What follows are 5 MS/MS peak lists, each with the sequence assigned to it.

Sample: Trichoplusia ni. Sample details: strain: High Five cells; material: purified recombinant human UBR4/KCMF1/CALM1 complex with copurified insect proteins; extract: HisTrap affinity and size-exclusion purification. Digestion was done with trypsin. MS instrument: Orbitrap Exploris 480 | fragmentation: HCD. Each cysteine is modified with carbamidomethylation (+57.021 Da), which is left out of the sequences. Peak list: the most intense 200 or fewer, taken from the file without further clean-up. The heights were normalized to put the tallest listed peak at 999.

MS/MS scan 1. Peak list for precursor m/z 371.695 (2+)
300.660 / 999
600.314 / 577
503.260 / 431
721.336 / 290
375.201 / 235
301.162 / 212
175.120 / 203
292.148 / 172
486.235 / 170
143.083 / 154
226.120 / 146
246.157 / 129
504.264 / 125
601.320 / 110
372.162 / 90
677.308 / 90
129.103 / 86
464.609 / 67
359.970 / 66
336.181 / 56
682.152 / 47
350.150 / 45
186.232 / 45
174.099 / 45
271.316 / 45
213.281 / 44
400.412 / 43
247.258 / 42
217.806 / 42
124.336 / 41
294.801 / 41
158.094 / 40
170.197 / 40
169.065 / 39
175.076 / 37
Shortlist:
  AAPQEAR, 0.99
Matched intensity: 75%; Bond coverage: 6 of 6; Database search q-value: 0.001; Organism: Trichoplusia ni; Order taken from the database: none
Peaks accounted for: 300.660 [y_5^2+], 600.314 [y_5], 503.260 [y_4], 375.201 [y_3], 301.162 [y_5^2+ isotope], 175.120 [y_1], 292.148 [y_5-17^2+], 486.235 [y_4-17], 143.083 [b_2], 226.120 [int PQ], 246.157 [y_2], 504.264 [y_4 isotope], 601.320 [y_5 isotope], 336.181 [y_6^2+], 158.094 [y_1-17]

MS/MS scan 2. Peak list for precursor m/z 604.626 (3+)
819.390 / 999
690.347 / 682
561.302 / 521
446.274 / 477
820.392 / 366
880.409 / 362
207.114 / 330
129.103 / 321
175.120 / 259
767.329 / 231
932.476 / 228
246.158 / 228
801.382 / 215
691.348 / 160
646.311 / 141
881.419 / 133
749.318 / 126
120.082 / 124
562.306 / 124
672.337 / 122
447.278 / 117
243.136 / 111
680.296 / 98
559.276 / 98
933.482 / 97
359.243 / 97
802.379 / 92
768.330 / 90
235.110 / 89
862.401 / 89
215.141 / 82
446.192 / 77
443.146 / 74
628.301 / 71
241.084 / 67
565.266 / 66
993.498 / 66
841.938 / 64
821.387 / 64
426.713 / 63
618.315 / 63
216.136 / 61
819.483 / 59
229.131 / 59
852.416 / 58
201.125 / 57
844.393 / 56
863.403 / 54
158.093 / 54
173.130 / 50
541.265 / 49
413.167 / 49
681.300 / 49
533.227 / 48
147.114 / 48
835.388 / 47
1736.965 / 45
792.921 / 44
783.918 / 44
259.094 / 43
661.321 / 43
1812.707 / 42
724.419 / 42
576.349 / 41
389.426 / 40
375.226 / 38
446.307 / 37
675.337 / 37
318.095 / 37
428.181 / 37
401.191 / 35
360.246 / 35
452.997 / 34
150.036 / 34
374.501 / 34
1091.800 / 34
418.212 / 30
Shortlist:
  SFSKDDSLLEEDSLAR, 0.99
Matched intensity: 79%; Bond coverage: 12 of 15; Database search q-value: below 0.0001; Organism: Trichoplusia ni; Order taken from the database: S1-F2, S3-D5
Peaks accounted for: 819.390 [y_7], 690.347 [y_6], 561.302 [y_5], 446.274 [y_4], 820.392 [y_7 isotope], 880.409 [b_8], 207.114 [a_2], 175.120 [y_1], 767.329 [b_7], 932.476 [y_8], 246.158 [y_2], 801.382 [y_7-18], 691.348 [y_6 isotope], 881.419 [b_8 isotope], 749.318 [b_7-18], 120.082 [Imm-F], 562.306 [y_5 isotope], 672.337 [y_6-18], 447.278 [y_4 isotope], 243.136 [int LE], 680.296 [b_6], 933.482 [y_8 isotope], 359.243 [y_3], 802.379 [y_7-18 isotope], 768.330 [b_7 isotope], 235.110 [b_2], 862.401 [b_8-18], 215.141 [int LE-28], 446.192 [int SKDD], 241.084 [int EE-18], 565.266 [b_5], 993.498 [b_9], 216.136 [int SK], 229.131 [y_2-17], 852.416 [a_8], 201.125 [int SL], 863.403 [b_8-18 isotope], 158.093 [y_1-17], 173.130 [int SL-28], 681.300 [b_6 isotope], 259.094 [int EE], 318.095 [int DDS], 401.191 [y_7-18^2+], 360.246 [y_3 isotope]

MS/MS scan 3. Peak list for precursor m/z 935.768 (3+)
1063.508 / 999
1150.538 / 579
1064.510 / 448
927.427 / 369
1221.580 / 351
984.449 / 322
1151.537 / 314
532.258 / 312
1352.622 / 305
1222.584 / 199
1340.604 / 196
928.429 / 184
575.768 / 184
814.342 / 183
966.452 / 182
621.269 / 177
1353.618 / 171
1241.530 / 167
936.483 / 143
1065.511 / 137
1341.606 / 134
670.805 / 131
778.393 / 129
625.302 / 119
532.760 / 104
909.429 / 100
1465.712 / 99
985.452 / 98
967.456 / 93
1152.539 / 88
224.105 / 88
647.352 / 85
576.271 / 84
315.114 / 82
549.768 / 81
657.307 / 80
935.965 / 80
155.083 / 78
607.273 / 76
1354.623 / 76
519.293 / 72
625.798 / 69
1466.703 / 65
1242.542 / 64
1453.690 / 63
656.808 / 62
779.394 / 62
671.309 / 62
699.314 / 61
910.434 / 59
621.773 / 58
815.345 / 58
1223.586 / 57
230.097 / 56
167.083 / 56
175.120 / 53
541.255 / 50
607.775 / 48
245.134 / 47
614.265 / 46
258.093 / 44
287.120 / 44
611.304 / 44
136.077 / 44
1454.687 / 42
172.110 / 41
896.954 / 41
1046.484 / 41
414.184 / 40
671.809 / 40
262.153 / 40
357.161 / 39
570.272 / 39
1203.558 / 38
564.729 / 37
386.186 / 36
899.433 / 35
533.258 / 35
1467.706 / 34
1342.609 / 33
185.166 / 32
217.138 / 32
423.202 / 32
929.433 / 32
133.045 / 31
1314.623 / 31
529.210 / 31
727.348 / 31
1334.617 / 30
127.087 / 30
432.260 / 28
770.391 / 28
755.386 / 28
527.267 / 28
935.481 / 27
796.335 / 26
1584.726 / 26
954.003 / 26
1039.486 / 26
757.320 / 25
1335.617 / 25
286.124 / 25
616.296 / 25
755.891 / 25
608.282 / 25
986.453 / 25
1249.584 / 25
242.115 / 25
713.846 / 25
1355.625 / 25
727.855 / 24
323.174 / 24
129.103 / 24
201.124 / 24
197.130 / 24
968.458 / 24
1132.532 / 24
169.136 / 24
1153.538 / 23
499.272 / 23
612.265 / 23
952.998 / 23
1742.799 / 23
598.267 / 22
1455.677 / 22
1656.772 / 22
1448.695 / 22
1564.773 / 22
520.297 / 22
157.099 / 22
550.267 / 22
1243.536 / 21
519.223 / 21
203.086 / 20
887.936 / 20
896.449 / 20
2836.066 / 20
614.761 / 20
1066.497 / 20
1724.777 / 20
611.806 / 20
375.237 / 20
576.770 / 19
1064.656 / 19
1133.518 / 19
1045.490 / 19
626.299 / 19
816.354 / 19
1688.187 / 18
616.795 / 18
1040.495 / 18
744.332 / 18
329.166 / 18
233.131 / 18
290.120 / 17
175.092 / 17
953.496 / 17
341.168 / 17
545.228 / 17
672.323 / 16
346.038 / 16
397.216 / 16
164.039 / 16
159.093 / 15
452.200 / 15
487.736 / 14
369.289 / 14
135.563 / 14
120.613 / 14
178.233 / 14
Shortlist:
  GIDHFEDIGPCVIMASPGMMQSGLSR, 0.99
Matched intensity: 78%; Bond coverage: 22 of 25; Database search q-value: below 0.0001; Organism: Trichoplusia ni; Order taken from the database: G1-H4
Peaks accounted for: 1063.508 [y_10], 1150.538 [y_11], 1064.510 [y_10 isotope], 927.427 [b_8], 1221.580 [y_12], 984.449 [b_9], 1151.537 [y_11 isotope], 532.258 [y_10^2+], 1352.622 [y_13], 1222.584 [y_12 isotope], 1340.604 [b_12], 928.429 [b_8 isotope], 814.342 [b_7], 966.452 [y_9], 621.269 [b_11^2+], 1353.618 [y_13 isotope], 1241.530 [b_11], 1065.511 [y_10 2nd isotope], 1341.606 [b_12 isotope], 670.805 [b_12^2+], 778.393 [y_7], 532.760 [y_10^2+ isotope], 909.429 [y_8], 1465.712 [y_14], 985.452 [b_9 isotope], 967.456 [y_9 isotope], 1152.539 [y_11 2nd isotope], 224.105 [int SPG-18], 647.352 [y_6], 315.114 [int GPC], 155.083 [int GP], 1354.623 [y_13 2nd isotope], 519.293 [y_5], 1466.703 [y_14 isotope], 1242.542 [b_11 isotope], 1453.690 [b_13], 779.394 [y_7 isotope], 671.309 [b_12^2+ isotope], 699.314 [b_6], 910.434 [y_8 isotope], 621.773 [b_11^2+ isotope], 815.345 [b_7 isotope], 1223.586 [y_12 2nd isotope], 230.097 [int PC-28], 175.120 [y_1], 541.255 [b_10^2+], 245.134 [int IM], 258.093 [int PC], 1454.687 [b_13 isotope], 1046.484 [y_10-17], 414.184 [int GPCV], 671.809 [b_12^2+ 2nd isotope], 262.153 [y_2], 357.161 [int PCV], 570.272 [b_5], 1203.558 [y_12-18], 899.433 [a_8], 533.258 [y_10^2+ 2nd isotope], 1467.706 [y_14 2nd isotope], 1342.609 [b_12 2nd isotope], 217.138 [int IM-28], 423.202 [b_4], 929.433 [b_8 2nd isotope], 133.045 [Imm-C(cam)], 529.210 [int DHFE], 727.348 [b_13^2+], 1334.617 [y_13-18], 127.087 [int GP-28], 432.260 [y_4], 796.335 [b_7-18], 1584.726 [b_14], 1335.617 [y_13-18 isotope], 286.124 [int PGM], 986.453 [b_9 2nd isotope], 242.115 [int SPG], 1355.625 [y_13 3rd isotope], 727.855 [b_13^2+ isotope], 201.124 [int LS], 968.458 [y_9 2nd isotope], 1132.532 [y_11-18], 1153.538 [y_11 3rd isotope], 612.265 [b_11-18^2+], 1742.799 [b_16], 1564.773 [y_15], 520.297 [y_5 isotope], 1243.536 [b_11 2nd isotope], 203.086 [int MA], 375.237 [y_3], 1133.518 [y_11-17], 1045.490 [y_10-18], 816.354 [b_7 2nd isotope], 290.120 [int MAS], 175.092 [int MA-28], 545.228 [int PGMMQ], 672.323 [int PCVIMA]

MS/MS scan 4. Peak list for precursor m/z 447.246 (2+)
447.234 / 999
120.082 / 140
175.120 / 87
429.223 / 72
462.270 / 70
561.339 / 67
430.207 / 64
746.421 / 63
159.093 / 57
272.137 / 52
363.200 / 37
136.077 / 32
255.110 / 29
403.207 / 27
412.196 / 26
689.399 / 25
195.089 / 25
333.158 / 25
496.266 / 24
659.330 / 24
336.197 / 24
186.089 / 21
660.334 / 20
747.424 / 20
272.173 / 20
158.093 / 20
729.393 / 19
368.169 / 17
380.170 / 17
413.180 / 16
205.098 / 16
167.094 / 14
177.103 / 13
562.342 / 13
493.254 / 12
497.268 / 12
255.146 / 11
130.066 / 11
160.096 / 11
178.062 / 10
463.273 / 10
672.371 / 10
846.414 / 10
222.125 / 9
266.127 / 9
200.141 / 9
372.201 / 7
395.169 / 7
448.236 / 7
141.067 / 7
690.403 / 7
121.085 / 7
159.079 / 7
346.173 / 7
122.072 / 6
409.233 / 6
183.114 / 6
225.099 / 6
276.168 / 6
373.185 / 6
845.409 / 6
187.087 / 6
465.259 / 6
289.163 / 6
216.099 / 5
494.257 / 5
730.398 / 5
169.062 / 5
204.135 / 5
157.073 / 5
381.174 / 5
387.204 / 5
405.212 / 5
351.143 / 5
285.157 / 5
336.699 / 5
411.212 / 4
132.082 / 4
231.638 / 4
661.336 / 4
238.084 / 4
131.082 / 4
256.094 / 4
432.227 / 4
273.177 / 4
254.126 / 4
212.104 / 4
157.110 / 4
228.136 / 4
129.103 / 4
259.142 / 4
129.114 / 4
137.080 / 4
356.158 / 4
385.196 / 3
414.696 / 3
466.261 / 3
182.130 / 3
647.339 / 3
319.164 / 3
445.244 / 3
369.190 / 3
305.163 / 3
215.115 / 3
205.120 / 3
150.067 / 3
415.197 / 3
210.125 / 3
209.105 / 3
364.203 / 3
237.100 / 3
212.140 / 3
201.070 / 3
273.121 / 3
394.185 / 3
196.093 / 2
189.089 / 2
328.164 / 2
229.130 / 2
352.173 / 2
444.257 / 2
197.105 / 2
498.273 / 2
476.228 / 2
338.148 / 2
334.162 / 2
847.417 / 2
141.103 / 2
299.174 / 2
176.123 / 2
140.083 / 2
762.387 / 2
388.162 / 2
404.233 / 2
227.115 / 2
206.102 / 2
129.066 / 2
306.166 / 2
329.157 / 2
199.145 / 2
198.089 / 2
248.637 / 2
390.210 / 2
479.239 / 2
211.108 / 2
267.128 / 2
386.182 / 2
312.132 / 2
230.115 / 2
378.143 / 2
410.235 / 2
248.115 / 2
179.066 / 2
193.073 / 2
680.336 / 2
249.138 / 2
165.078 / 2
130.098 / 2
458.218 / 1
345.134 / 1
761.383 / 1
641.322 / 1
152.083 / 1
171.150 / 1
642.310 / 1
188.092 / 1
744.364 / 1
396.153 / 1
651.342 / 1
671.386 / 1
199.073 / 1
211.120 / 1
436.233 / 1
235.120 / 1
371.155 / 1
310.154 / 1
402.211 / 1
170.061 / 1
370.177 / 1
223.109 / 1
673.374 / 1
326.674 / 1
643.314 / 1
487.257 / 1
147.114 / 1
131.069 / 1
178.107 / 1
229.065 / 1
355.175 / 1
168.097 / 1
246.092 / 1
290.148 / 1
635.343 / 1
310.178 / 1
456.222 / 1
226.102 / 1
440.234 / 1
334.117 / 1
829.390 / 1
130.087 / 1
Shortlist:
  FGQVVSTR, 0.99
Matched intensity: 28%; Bond coverage: 7 of 7; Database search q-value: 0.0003; Organism: Trichoplusia ni; Order taken from the database: none
Peaks accounted for: 120.082 [Imm-F], 175.120 [y_1], 462.270 [y_4], 561.339 [y_5], 746.421 [y_7], 363.200 [y_3], 689.399 [y_6], 333.158 [b_3], 336.197 [y_6-18^2+], 186.089 [int GQ], 747.424 [y_7 isotope], 158.093 [y_1-17], 729.393 [y_7-17], 205.098 [b_2], 177.103 [a_2], 562.342 [y_5 isotope], 463.273 [y_4 isotope], 672.371 [y_6-17], 200.141 [int QV-28], 690.403 [y_6 isotope], 121.085 [Imm-F isotope], 346.173 [y_3-17], 276.168 [y_2], 187.087 [b_2-18], 730.398 [y_7-17 isotope], 285.157 [int GQV], 336.699 [y_6-18^2+ isotope], 231.638 [y_4^2+], 432.227 [b_4], 157.110 [y_1-18], 228.136 [int QV], 259.142 [y_2-17], 129.114 [Imm-R], 445.244 [y_4-17], 305.163 [a_3], 364.203 [y_3 isotope], 189.089 [int ST], 444.257 [y_4-18], 334.162 [b_3 isotope], 176.123 [y_1 isotope], 404.233 [a_4], 206.102 [b_2 isotope], 199.145 [int VV], 171.150 [int VV-28], 188.092 [b_2-18 isotope], 671.386 [y_6-18], 673.374 [y_6-17 isotope], 178.107 [a_2 isotope]

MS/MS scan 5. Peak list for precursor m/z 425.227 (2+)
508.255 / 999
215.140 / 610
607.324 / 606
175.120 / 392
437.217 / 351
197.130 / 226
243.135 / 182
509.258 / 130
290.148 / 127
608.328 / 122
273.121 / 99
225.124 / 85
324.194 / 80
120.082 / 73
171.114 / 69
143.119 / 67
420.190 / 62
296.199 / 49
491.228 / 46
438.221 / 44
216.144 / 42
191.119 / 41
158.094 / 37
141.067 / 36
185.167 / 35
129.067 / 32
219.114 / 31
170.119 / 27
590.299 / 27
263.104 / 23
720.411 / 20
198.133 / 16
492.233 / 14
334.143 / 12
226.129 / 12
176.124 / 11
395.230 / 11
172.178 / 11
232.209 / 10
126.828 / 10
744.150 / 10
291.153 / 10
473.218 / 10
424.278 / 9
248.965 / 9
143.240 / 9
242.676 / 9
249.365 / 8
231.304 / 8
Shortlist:
  ELVAFDR, 0.99
Matched intensity: 89%; Bond coverage: 6 of 6; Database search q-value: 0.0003; Organism: Trichoplusia ni; Order taken from the database: none
Peaks accounted for: 508.255 [y_4], 215.140 [a_2], 607.324 [y_5], 175.120 [y_1], 437.217 [y_3], 243.135 [b_2], 509.258 [y_4 isotope], 290.148 [y_2], 608.328 [y_5 isotope], 273.121 [y_2-17], 225.124 [b_2-18], 324.194 [b_3-18], 120.082 [Imm-F], 171.114 [int VA], 143.119 [int VA-28], 420.190 [y_3-17], 491.228 [y_4-17], 438.221 [y_3 isotope], 216.144 [a_2 isotope], 191.119 [int AF-28], 158.094 [y_1-17], 219.114 [int AF], 590.299 [y_5-17], 263.104 [int FD], 720.411 [y_6], 492.233 [y_4-17 isotope], 334.143 [int AFD], 226.129 [b_2-18 isotope], 176.124 [y_1 isotope], 395.230 [b_4-18], 291.153 [y_2 isotope]